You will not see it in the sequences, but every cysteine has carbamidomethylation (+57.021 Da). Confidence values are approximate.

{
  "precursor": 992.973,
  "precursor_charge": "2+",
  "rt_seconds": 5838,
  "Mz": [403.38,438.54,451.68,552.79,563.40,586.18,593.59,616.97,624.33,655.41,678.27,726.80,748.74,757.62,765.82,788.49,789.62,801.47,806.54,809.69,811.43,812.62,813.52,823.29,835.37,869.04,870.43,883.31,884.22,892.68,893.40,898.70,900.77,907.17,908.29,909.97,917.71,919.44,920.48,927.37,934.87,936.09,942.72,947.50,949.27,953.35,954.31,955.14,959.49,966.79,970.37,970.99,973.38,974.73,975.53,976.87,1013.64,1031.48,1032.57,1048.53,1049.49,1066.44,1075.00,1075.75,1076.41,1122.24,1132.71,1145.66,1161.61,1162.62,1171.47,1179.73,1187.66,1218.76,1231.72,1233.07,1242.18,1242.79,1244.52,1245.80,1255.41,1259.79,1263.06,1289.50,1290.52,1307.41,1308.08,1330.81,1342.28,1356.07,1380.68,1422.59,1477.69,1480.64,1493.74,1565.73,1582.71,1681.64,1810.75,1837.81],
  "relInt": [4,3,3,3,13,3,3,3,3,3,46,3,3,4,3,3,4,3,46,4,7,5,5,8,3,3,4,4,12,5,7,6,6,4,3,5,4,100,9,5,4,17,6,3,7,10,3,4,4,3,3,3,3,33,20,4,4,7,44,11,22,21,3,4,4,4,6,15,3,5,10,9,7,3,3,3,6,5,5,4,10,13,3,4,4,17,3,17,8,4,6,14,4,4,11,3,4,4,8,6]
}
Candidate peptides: {"TFDQYANLILQDCVER": "99%"}
PTMs: only the fixed ones; Formula: C86H133N23O29S; Calculated monoisotopic mass: 1983.9360 Da; Intensity explained: 54%; Backbone bonds with an ion: 11 of 15; Source protein: LSM1-LSM7 complex subunit LSM1 (LSM1, P47017); Position in protein: 70-85; Protein's organism: Saccharomyces cerevisiae; Order taken from the database: T1-Q4, V14-E15
Peak labels: 403.38 [y_3] | 563.40 [y_4] | 678.27 [y_5] | 806.54 [y_6] | 919.44 [y_7] | 1032.57 [y_8] | 1145.66 [y_9] | 1259.79 [y_10] | 1330.81 [y_11] | 1493.74 [y_12] | 655.41 [b_5] | 953.35 [b_8] | 1066.44 [b_9] | 1179.73 [b_10] | 1307.41 [b_11] | 1422.59 [b_12] | 1582.71 [b_13] | 1810.75 [b_15] | 823.29 [b_7-NH3] | 1048.53 [b_9-H2O] | 1049.49 [b_9-NH3] | 1161.61 [b_10-H2O] | 1162.62 [b_10-NH3] | 1565.73 [b_13-NH3] | 920.48 [y_7 13C] | 954.31 [b_8 13C]

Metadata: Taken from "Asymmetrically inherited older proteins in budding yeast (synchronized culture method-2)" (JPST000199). Sample species: Saccharomyces cerevisiae. The study seeks yeast proteins whose older copies are preferentially retained by mother cells at division, which may contribute to replicative aging. Virgin G1 cells were grown through one synchronized cycle while newly synthesized proteins were labelled with stable-isotope amino acids; mother and daughter cells were then separated and their proteomes analysed in three datasets, each fractionated. The digestion used trypsin. For these measurements the instrument was LTQ Orbitrap. Fragment masses are of low resolution, good to about 0.5 m/z.